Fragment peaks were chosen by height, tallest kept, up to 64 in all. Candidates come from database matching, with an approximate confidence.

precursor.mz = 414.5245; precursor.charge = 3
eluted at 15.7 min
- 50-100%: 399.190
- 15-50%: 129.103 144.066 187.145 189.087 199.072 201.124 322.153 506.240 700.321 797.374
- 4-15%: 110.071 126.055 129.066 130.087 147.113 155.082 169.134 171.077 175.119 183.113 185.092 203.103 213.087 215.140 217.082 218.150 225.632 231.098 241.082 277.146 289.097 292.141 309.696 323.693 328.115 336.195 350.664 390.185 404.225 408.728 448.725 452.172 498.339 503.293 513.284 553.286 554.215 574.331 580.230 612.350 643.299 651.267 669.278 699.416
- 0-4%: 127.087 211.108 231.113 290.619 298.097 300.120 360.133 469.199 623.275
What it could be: {"DTEVPGHC(cam)QAK": 0.99}
Modified residues: carbamidomethylation on C8
Formula: C50H80N16O19S
Mass error: +0.8 ppm
Species: Homo sapiens
Precursor neutral mass: 1240.552 Da
Stretches of unproven order: D1-T2, C8-Q9
Peak identities:
m/z 110.071: imm(H)
m/z 127.087: int(PG-CO)
m/z 129.103: y1-H2O
m/z 130.087: y1-NH3
m/z 147.113: y1
m/z 155.082: int(PG)
m/z 189.087: a2
m/z 199.072: b2-H2O
m/z 201.124: y2-NH3
m/z 203.103: int(TE-CO)
m/z 213.087: int(TE-H2O)
m/z 217.082: b2
m/z 218.150: y2
m/z 231.098: int(TE)
m/z 289.097: int(C(cam)Q)
m/z 292.141: int(PGH)
m/z 298.097: int(HC(cam))
m/z 322.153: y5^2
m/z 328.115: b3-H2O
m/z 350.664: y6^2
m/z 360.133: int(C(cam)QA)
m/z 399.190: y7^2
m/z 448.725: y8^2
m/z 452.172: int(PGHC(cam))
m/z 506.240: y4
m/z 580.230: int(PGHC(cam)Q)
m/z 643.299: y5
m/z 651.267: int(PGHC(cam)QA)
m/z 700.321: y6
m/z 797.374: y7

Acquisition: The specimen is from Homo sapiens. Sample conditions: clinical group: histologically normal; time: adult; material: retina; extract: SDS-PAGE gel protein fractionation; method: gel fractionation, LTQ Orbitrap Elite; fraction: 17. Protein digestion was performed with trypsin. Precursor fragmentation: HCD.